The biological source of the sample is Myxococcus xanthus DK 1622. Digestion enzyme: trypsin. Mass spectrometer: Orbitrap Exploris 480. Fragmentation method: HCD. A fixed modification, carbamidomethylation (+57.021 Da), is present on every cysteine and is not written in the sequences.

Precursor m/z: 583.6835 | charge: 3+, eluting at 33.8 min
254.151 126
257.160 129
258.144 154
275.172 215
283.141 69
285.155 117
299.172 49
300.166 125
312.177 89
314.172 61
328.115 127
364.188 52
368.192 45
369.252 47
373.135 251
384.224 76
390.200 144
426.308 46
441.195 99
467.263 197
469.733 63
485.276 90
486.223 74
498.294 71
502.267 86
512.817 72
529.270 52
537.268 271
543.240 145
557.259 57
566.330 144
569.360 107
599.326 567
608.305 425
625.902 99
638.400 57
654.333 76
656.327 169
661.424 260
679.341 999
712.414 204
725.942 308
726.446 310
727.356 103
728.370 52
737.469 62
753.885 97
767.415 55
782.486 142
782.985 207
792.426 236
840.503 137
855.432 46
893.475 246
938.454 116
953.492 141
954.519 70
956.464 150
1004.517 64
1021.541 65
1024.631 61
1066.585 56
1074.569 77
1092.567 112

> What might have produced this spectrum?
1) ANIEALLALKLPGAAQR (confidence 0.99)

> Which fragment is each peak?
[(299.172, "b3"), (300.166, "y6(2+)"), (314.172, "internal IEA"), (369.252, "internal ALLA"), (426.308, "internal LALK"), (502.267, "y5"), (512.817, "y10(2+)"), (569.360, "y11(2+)"), (599.326, "y6"), (625.902, "y12(2+)"), (661.424, "y13(2+)"), (712.414, "y7"), (725.942, "y14(2+)"), (726.446, "y14(2+)+i"), (782.486, "y15(2+)"), (782.985, "y15(2+)+i"), (840.503, "y8"), (1024.631, "y10")]
Apparently also in the isolation window: AVNEEIAQTLAAFDQK [z=3] - y2 275.172, b3 285.155, y3 390.200, y4 537.268, b5 543.240, y5 608.305, b6 656.327, y6 679.341, y7 792.426, y8 893.475, b9 956.464, y10 1092.567